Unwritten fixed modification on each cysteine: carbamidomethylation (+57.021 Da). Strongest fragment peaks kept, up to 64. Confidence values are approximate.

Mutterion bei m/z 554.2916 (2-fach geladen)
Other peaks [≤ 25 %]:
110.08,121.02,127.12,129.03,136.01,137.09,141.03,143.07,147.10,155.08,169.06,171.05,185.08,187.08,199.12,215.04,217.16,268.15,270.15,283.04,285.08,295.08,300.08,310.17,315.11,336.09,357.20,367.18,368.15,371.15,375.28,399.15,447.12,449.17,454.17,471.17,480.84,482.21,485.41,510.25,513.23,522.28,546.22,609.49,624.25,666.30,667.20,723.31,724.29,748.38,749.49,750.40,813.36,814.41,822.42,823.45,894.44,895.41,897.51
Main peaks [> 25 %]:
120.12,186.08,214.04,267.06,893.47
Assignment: FFM(+15.99)GNQVLK(+8.01)
Est. probability: 99%
Modifications: oxidation on M3 and a heavy SILAC label on K9
Theoretical neutral mass: 1106.5674 Da
Error: +1.1 ppm
Backbone bonds with an ion: 6 of 8
Protein's organism: Homo sapiens
Residues the ladder does not order: G4-Q6
Matched peaks:
y1-H2O 137.09
y1 155.08
a2 267.06
y2 268.15
b2 295.08
y3 367.18
a4 471.17
y8^2 480.84
y6 666.30
y6 iso1 667.20
b6-H2O 723.31
y7 813.36
y7 iso1 814.41

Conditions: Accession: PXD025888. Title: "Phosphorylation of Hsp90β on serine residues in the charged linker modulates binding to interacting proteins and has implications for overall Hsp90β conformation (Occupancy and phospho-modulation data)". The sample derives from Homo sapiens. The instrument used was Orbitrap Fusion. The fragment scans are low resolution (about ±0.5 m/z).